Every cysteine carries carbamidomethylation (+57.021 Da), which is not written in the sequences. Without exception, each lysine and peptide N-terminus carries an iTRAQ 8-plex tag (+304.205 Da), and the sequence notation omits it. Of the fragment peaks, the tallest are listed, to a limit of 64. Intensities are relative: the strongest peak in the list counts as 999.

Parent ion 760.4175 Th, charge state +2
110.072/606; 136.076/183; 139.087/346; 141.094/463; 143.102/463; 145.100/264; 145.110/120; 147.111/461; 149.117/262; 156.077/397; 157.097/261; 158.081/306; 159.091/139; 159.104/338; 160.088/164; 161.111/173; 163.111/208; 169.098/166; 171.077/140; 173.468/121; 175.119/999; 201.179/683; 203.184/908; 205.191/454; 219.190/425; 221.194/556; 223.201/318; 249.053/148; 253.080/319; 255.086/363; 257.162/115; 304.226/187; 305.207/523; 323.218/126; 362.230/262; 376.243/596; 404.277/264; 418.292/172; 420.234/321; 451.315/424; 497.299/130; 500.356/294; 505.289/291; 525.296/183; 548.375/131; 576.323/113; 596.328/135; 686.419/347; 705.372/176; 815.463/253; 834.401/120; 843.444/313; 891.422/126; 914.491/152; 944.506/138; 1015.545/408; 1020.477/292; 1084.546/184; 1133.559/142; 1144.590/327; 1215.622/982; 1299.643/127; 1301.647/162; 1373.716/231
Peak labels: 175.119 (y1+) | 500.356 (y4+) | 686.419 (y6+) | 815.463 (y7+) | 944.506 (y8+) | 1015.545 (y9+) | 1144.590 (y10+) | 376.243 (b1+) | 505.289 (b2+) | 576.323 (b3+) | 705.372 (b4+) | 834.401 (b5+) | 891.422 (b6+) | 1020.477 (b7+) | 1133.559 (b8+) | 257.162 (y2-NH3+)
Call: AEAEEGELLVR
Conf.: near certain, 99%
Alternatives: nothing close
PTMs: only the fixed ones
Chemical formula: C58[13C]7H110N17[15N]O23
Calculated monoisotopic mass: 1518.8196 Da
Explained intensity: 24%
Cleavages seen: 9 of 10
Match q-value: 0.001
Order not shown by the fragments: L9-V10

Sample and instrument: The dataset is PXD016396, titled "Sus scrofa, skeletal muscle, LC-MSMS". Organism(s): Sus scrofa domesticus. Sample details: run type: fraction series; strain: Duroc x Landrace x Large White crossbred; material: longissimus dorsi skeletal muscle; multiplexed diets: control (1.31% lysine), lysine deficiency (0.83% lysine), lysine rescue, pooled reference; fraction: 12. Proteolytic enzyme: trypsin. Instrument = Orbitrap Fusion; fragmentation = HCD.